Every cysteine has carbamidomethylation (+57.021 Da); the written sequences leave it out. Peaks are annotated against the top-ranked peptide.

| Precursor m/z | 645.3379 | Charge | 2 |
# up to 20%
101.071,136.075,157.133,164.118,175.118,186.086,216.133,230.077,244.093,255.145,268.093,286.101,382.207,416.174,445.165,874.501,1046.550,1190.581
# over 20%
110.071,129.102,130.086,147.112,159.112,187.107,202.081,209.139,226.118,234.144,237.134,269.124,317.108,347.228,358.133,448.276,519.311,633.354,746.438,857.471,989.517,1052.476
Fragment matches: 147.112 = y1 +K | 234.144 = y2 +S | 347.228 = y3 +L | 448.276 = y4 +T | 519.311 = y5 +A | 633.354 = y6 +N | 746.438 = y7 +I | 874.501 = y8 +Q | 989.517 = y9 +D | 187.107 = b2 +VS | 416.174 = b4 +ND | 129.102 = y1-H2O | 130.086 = y1-NH3 | 216.133 = y2-H2O | 857.471 = y8-NH3 | 159.112 = a2 | 186.086 = int(NA) | 202.081 = int(SN) | 230.077 = int(ND) | 244.093 = int(DQ) | 317.108 = int(SND) | 358.133 = int(NDQ) | 445.165 = int(SNDQ) | 101.071 = imm(Q)
Putative peptide: VSNDQINATLSK, almost certain
Formula: C53H92N16O21; Theoretical neutral mass: 1288.6623 Da; Intensity explained: 71%; Bonds covered: 10 of 11; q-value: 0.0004; Neutral mass: 1288.661 Da

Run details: Proteins were digested with trypsin. Instrument | Q Exactive. Fragments with a clear isotope pattern were recalculated as singly charged ions.